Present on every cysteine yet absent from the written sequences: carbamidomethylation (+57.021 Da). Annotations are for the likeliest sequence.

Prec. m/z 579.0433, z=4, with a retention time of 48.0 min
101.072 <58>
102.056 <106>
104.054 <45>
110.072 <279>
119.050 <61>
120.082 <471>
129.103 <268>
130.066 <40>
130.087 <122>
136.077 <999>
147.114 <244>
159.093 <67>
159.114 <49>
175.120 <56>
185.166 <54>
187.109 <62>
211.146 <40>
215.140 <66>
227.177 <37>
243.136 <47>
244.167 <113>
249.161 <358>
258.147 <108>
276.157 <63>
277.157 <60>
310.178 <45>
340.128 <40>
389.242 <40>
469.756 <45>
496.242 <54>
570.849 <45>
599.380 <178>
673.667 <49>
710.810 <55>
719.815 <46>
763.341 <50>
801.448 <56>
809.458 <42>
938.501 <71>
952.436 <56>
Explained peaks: 147.114 y1 +K, 276.157 y2 +E, 389.242 y3 +I, 599.380 y5 +PL, 801.448 y7 +SD, 938.501 y8 +H, 469.756 y8 2+, 277.157 b2 +YL, 129.103 y1-H2O, 130.087 y1-NH3, 258.147 y2-H2O, 249.161 a2, 211.146 internal-PL, 215.140 internal-LE-CO, 227.177 internal-LI, 243.136 internal-LE, 340.128 internal-HSD, 102.056 imm. E, 110.072 imm. H, 120.082 imm. F, 136.077 imm. Y, 159.093 imm. W
ID: YLETGNHWNIFHSDPLIEK
Match confidence: strong
Modifications: none; Bonds covered: 7 of 18; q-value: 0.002

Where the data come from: Species listed for the study: Homo sapiens and Mycobacterium tuberculosis H37Rv. Proteins were digested with trypsin. The measurements were made on Q Exactive HF-X.